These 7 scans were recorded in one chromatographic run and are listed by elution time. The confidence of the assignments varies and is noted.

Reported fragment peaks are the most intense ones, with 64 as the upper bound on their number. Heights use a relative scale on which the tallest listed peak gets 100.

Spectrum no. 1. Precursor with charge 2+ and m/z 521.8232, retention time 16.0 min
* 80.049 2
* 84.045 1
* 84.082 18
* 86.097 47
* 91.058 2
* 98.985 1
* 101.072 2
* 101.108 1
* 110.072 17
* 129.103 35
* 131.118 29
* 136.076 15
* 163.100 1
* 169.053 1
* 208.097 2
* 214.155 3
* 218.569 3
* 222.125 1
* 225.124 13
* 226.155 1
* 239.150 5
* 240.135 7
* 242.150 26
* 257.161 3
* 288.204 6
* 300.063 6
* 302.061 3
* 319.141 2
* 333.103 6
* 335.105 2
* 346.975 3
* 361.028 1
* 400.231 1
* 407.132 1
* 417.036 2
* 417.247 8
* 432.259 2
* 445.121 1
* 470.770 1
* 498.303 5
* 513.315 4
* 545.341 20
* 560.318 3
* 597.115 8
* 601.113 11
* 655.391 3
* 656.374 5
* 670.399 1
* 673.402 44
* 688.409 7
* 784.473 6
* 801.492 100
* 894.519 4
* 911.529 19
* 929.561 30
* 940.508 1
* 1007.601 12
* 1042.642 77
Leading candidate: LQKQKERL, 90%; or IQKQEKRI, 10%
Explained peaks (top candidate): Imm-E-18 (84.05) | Imm-K-17 (84.08) | Imm-L/I (86.10) | Imm-Q (101.07) | Imm-K (101.11) | a_2 (214.16) | b_2-17 (225.12) | b_2 (242.15) | int(QK) (257.16) | y_2 (288.20) | y_3 (417.25) | b_4 (498.30) | p-17^2 (513.32) | y_4 (545.34) | y_5-18 (655.39) | y_5-17 (656.37) | y_5 (673.40) | y_6-17 (784.47) | y_6 (801.49) | b_7-17 (894.52) | y_7 (929.56) | p (1042.64)

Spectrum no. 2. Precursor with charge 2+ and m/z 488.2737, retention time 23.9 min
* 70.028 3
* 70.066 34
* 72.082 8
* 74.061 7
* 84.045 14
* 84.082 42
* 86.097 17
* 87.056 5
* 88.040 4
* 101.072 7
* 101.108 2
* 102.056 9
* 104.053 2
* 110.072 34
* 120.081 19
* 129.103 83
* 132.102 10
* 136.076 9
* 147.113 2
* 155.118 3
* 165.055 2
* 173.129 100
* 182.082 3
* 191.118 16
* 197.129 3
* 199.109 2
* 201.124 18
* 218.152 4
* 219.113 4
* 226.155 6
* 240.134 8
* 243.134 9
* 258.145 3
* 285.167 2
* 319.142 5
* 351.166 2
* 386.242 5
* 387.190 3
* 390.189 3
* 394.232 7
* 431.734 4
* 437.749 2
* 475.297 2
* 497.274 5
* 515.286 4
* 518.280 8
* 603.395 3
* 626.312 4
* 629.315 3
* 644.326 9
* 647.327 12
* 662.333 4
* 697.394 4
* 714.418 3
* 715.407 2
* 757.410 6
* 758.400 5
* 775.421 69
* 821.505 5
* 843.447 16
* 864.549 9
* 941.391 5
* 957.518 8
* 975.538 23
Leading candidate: TVKEKEEL, 99%
Explained peaks: Imm-V (72.08) | a_1 (74.06) | Imm-E-18 (84.05) | Imm-K-17 (84.08) | Imm-L/I (86.10) | Imm-K (101.11) | Imm-E (102.06) | y_1 (132.10) | a_2 (173.13) | b_2 (201.12) | y_2-18 (243.13) | b_5-17^2 (285.17) | int(KEK) (386.24) | int(EKE) (387.19) | y_3 (390.19) | y_7^2 (437.75) | int(KEKE) (515.29) | y_4 (518.28) | y_5-18 (629.32) | y_5 (647.33) | b_6-18 (697.39) | b_6 (715.41) | y_6-18 (757.41) | y_6-17 (758.40) | y_6 (775.42) | p (975.54)

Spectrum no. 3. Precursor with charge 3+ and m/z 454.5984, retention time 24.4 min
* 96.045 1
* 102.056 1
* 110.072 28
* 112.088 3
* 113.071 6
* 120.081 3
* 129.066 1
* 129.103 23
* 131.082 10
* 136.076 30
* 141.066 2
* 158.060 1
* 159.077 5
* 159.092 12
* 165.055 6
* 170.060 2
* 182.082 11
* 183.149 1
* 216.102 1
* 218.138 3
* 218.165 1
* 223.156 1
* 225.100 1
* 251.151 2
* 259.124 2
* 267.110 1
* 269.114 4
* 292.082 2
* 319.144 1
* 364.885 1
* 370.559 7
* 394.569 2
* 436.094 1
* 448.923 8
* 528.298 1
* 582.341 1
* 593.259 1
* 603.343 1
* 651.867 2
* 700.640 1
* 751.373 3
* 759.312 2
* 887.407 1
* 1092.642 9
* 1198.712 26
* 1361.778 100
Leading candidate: not identified

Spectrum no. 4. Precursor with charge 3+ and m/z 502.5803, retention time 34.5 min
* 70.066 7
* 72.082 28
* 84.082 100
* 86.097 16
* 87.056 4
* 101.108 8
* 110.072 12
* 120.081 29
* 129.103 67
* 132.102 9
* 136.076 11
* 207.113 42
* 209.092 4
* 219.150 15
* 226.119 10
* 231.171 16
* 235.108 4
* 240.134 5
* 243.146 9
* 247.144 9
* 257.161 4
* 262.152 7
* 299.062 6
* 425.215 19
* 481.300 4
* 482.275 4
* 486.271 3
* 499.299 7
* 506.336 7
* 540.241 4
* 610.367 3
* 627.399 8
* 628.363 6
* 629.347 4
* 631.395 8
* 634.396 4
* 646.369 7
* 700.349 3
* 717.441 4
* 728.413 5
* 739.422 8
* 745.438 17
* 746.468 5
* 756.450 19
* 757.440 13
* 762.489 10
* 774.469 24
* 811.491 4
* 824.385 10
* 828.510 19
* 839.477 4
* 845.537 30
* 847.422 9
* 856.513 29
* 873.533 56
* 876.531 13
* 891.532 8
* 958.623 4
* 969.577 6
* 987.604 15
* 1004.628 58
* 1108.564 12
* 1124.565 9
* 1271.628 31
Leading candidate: SFFYRHKDSRY, 45%
Explained peaks: Imm-K-17 (84.08) | Imm-K (101.11) | Imm-H (110.07) | Imm-F (120.08) | Imm-Y (136.08) | a_2 (207.11) | b_2 (235.11) | y_3 (425.22) | y_4 (540.24) | y_8 (1124.57) | y_9 (1271.63)
Another precursor seems to contribute: KNKQKFVL [z=2] - y_1 (132.10) | y_2 (231.17) | b_2 (243.15) | b_4 (499.30) | y_4 (506.34) | y_5 (634.40) | y_6 (762.49) | b_7 (873.53) | y_7 (876.53)

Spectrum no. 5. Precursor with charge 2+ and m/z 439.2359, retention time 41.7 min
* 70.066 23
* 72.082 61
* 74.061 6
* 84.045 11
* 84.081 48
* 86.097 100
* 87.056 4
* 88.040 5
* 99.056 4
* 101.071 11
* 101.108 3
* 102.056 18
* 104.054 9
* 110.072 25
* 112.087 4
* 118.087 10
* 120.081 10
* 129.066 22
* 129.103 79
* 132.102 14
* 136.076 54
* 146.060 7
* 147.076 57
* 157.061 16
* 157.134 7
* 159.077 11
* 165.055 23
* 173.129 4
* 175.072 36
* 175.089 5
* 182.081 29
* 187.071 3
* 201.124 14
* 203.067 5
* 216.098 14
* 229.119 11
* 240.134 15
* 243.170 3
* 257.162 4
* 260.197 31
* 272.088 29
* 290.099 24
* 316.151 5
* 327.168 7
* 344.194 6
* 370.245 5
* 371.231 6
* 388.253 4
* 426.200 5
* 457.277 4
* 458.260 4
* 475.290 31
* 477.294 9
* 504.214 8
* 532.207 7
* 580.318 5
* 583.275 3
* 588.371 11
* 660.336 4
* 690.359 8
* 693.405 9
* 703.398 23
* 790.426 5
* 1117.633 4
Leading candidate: SSDLSQKL, 99%
Explained peaks: Imm-Q-17 (84.05) | Imm-K-17 (84.08) | Imm-L/I (86.10) | Imm-D (88.04) | Imm-Q (101.07) | Imm-K (101.11) | y_1 (132.10) | a_2 (147.08) | b_2-18 (157.06) | b_2 (175.07) | y_2-17 (243.17) | y_2 (260.20) | b_3-18 (272.09) | b_3 (290.10) | int(SDL) (316.15) | int(SQK) (344.19) | y_3-18 (370.25) | y_3-17 (371.23) | y_3 (388.25) | y_4-18 (457.28) | y_4-17 (458.26) | y_4 (475.29) | y_5 (588.37) | y_6 (703.40) | y_7 (790.43)

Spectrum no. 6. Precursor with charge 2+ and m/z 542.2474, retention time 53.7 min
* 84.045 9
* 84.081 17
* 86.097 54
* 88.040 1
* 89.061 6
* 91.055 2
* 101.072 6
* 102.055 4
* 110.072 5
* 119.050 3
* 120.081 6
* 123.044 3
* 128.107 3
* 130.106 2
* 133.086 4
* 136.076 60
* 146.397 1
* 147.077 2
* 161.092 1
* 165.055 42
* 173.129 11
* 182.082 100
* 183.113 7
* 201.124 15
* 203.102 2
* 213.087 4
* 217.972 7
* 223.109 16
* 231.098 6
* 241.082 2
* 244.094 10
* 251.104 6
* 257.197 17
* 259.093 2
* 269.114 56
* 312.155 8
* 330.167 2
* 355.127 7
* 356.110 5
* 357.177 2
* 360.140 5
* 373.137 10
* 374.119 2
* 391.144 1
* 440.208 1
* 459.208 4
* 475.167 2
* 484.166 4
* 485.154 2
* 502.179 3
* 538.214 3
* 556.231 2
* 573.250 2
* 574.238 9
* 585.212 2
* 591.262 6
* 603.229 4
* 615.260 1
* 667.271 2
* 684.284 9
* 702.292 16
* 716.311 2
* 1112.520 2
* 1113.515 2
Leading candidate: VTEEDQISY, 99%
Explained peaks: Imm-E-18 (84.05) | Imm-L/I (86.10) | Imm-D (88.04) | Imm-Q (101.07) | Imm-E (102.06) | Imm-Y (136.08) | a_2 (173.13) | y_1 (182.08) | b_2-18 (183.11) | b_2 (201.12) | int(TE-28) (203.10) | int(TE-18) (213.09) | int(TE) (231.10) | int(EE-18) (241.08) | int(DQ) (244.09) | y_2-18 (251.10) | int(EE) (259.09) | y_2 (269.11) | b_3-18 (312.16) | b_3 (330.17) | int(EDQ-18) (355.13) | int(EED-18) (356.11) | int(DQI) (357.18) | int(TEE) (360.14) | int(EDQ) (373.14) | int(EED) (374.12) | b_4 (459.21) | int(TEED) (475.17) | int(EEDQ) (502.18) | b_5-18 (556.23) | b_5 (574.24) | b_6-18 (684.28) | b_6 (702.29)

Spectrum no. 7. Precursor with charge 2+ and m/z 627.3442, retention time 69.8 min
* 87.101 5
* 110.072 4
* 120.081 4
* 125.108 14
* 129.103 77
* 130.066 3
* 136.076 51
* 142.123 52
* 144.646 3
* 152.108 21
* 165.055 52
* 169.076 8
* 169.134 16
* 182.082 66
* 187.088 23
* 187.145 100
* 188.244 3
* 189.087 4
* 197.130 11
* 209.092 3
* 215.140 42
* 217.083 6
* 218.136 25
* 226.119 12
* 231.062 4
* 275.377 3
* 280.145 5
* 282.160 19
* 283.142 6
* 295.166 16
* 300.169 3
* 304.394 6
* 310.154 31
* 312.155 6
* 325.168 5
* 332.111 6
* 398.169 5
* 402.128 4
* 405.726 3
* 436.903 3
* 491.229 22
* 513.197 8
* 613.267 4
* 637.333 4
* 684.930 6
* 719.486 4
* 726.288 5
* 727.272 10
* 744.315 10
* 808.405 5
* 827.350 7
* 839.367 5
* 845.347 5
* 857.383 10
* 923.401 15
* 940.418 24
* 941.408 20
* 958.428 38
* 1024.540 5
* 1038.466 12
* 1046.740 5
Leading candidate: not identified

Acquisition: This sample is of Homo sapiens origin. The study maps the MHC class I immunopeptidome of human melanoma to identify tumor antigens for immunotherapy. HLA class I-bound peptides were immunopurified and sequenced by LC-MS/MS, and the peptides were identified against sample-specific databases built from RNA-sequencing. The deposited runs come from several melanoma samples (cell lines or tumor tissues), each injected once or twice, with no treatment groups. Sample conditions: extract: MHC class I immunoprecipitated peptides. Prep note: protease digestion skipped. For these measurements the instrument was orbitrap.